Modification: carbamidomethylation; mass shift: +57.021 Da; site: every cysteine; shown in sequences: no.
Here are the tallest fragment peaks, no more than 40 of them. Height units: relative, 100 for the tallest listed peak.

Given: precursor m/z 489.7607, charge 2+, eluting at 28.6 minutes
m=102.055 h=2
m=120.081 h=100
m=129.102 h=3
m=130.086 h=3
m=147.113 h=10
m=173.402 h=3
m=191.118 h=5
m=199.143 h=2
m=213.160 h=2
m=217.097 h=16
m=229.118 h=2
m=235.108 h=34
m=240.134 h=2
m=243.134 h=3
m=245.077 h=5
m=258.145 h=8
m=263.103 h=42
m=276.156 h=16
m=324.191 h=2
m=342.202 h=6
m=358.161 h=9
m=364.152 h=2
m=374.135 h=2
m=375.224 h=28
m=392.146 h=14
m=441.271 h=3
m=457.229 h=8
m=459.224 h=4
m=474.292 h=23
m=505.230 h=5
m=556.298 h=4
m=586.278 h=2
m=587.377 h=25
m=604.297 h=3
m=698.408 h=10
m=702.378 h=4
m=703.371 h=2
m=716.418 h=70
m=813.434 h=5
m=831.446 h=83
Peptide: FDELVVEK [near certain]
Monoisotopic mass: 977.5070 Da
Precursor error: -0.1 ppm
Cleavages seen: 7 of 7
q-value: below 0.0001
Source protein: Riboflavin synthase (ribE, A0A0D8FTR9)
Residues: 120-127
Protein's organism: Ferrimicrobium acidiphilum
Neutral mass: 977.507 Da
Order not fixed by the main ion series: none
Marked peaks:
m=102.055 h=2 = imm E
m=120.081 h=100 = imm F
m=129.102 h=3 = y1-H2O
m=130.086 h=3 = y1-NH3
m=147.113 h=10 = y1
m=173.402 h=3 = ?
m=191.118 h=5 = ?
m=199.143 h=2 = int. VV
m=213.160 h=2 = int. LV
m=217.097 h=16 = ?
m=229.118 h=2 = int. VE
m=235.108 h=34 = a2
m=240.134 h=2 = ?
m=243.134 h=3 = int. EL
m=245.077 h=5 = int. DE
m=258.145 h=8 = y2-H2O
m=263.103 h=42 = b2
m=276.156 h=16 = y2
m=324.191 h=2 = int. ELV-H2O
m=342.202 h=6 = int. ELV
m=358.161 h=9 = int. DEL
m=364.152 h=2 = a3
m=374.135 h=2 = b3-H2O
m=375.224 h=28 = y3
m=392.146 h=14 = b3
m=441.271 h=3 = int. ELVV
m=457.229 h=8 = int. DELV
m=459.224 h=4 = ?
m=474.292 h=23 = y4
m=505.230 h=5 = b4
m=556.298 h=4 = ?
m=586.278 h=2 = ?
m=587.377 h=25 = y5
m=604.297 h=3 = b5
m=698.408 h=10 = y6-H2O
m=702.378 h=4 = ?
m=703.371 h=2 = b6
m=716.418 h=70 = y6
m=813.434 h=5 = y7-H2O
m=831.446 h=83 = y7

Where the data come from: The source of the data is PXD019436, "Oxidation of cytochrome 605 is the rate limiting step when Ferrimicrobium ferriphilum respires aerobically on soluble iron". This one is from Ferrimicrobium acidiphilum DSM 19497. Sample details: strain: DSM 19497; material: cells. Protease for the digest: trypsin. Run on Orbitrap Fusion, fragmented with HCD.